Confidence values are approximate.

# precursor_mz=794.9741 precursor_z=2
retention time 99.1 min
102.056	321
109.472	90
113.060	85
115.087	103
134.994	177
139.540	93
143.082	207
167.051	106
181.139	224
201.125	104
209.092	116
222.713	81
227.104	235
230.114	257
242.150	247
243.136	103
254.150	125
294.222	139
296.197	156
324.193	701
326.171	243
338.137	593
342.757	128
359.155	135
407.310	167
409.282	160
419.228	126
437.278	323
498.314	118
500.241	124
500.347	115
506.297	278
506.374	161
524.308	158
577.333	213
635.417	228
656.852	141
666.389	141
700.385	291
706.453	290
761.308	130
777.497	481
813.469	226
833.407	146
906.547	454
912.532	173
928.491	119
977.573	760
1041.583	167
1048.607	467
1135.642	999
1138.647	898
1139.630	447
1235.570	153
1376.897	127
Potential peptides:
- QVLLSAAEAAEVILR[+6.0201]	99%
Modifications: a heavy SILAC label on R15
Theoretical neutral mass: 1587.9291 Da
Error: +2.8 ppm
Matched intensity: 50%
Cleavages seen: 11 of 14
Protein's organism: Homo sapiens
Precursor neutral mass: 1587.934 Da
Fragment ions: 181.139 (y1), 294.222 (y2), 407.310 (y3), 506.374 (y4), 635.417 (y5), 706.453 (y6), 777.497 (y7), 906.547 (y8), 977.573 (y9), 1048.607 (y10), 1135.642 (y11), 324.193 (b3-NH3), 437.278 (b4-NH3), 524.308 (b5-NH3), 666.389 (b7-NH3), 115.087 (int. AA-CO), 143.082 (int. AA), 201.125 (int. LS), 230.114 (int. SAA), 359.155 (int. SAAE), 102.056 (imm. E)

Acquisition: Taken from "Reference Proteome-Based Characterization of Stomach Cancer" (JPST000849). The sample derives from Homo sapiens. The sample was digested using trypsin. Acquisition: HCD on Q Exactive.